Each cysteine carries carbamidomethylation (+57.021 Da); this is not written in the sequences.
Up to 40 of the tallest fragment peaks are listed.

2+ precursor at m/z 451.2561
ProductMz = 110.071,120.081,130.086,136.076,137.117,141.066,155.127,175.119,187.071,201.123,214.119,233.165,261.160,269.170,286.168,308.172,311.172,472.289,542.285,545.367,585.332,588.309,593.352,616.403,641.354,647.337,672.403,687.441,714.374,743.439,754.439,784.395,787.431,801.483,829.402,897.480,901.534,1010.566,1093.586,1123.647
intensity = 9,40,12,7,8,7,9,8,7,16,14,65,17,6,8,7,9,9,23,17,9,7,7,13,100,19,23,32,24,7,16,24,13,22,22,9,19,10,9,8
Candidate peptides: {"FIVCLNK(+8.01)": "99%"}
Modifications: a heavy SILAC label on K7 | Molecular formula: C35[13C]6H68N8[15N]2O10S | Theoretical neutral mass: 900.4983 Da | Precursor mass error: -0.7 ppm | Intensity explained: 41% | Cleavages seen: 5 of 6 | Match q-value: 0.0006 | Observed mass: 900.498 Da | Residues whose order the peaks leave open: C4-L5
Fragment matches: 120.081 (imm(F)); 137.117 (y1-H2O); 155.127 (y1); 233.165 (a2); 261.160 (b2); 269.170 (y2); 542.285 (y4); 641.354 (y5); 754.439 (y6)

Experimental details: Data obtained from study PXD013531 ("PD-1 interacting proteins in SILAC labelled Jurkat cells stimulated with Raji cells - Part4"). organism=Homo sapiens. Experimental condition: strain: Jurkat T cells with heavy-labelled Raji B cells; material: PD-1-OST affinity-purified complexes from cell lysate; extract: Strep-Tactin affinity purification. Protein cleavage by trypsin. Data were collected on Orbitrap Fusion Lumos. Fragments with a clear isotope pattern were recalculated as singly charged ions.